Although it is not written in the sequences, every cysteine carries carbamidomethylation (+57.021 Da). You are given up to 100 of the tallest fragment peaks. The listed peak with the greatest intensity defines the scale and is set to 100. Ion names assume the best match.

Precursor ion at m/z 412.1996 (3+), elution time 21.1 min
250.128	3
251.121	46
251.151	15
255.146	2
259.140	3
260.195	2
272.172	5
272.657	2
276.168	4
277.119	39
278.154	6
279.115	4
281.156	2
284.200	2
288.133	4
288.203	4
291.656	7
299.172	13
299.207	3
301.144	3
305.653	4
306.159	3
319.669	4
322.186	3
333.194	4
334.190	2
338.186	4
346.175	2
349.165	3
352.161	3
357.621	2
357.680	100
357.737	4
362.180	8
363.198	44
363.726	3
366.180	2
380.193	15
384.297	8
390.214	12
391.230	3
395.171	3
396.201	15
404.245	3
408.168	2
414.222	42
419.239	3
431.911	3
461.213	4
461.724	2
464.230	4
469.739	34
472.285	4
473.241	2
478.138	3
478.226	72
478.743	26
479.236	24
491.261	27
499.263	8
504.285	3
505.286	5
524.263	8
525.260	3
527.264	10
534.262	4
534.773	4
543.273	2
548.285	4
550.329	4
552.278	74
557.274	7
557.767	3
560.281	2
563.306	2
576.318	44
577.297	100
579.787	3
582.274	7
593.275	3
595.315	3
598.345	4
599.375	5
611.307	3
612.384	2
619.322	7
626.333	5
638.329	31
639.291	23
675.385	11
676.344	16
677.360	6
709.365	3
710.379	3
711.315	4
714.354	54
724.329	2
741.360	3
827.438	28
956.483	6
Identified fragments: 276.17 -> y2, 363.20 -> y3, 478.23 -> y4, 577.30 -> y5, 714.35 -> y6, 357.68 -> y6²⁺, 827.44 -> y7, 414.22 -> y7²⁺, 956.48 -> y8, 478.74 -> y8²⁺, 552.28 -> y9²⁺, 279.12 -> b2, 259.14 -> y2-NH3, 346.18 -> y3-NH3, 349.17 -> y6-NH3²⁺, 469.74 -> y8-H2O²⁺, 543.27 -> y9-H2O²⁺, 251.12 -> a2, 251.15 -> internal LH, 277.12 -> internal FE, 352.16 -> internal HVD, 362.18 -> internal ELH-H2O, 380.19 -> internal ELH, 527.26 -> internal FELH
Assignment: MFELHVDSTR, 0.99
Molecular formula: C53H83N15O17S; Theoretical neutral mass: 1233.5812 Da; Explained intensity: 62%; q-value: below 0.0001; Organism: Myxococcus xanthus; Residues the ladder does not order: T9-R10

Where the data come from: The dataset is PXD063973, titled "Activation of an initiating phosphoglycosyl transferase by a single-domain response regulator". Sample origin: Myxococcus xanthus DK 1622. Enzyme used for proteolysis: trypsin. Acquired on Orbitrap Exploris 480 with HCD.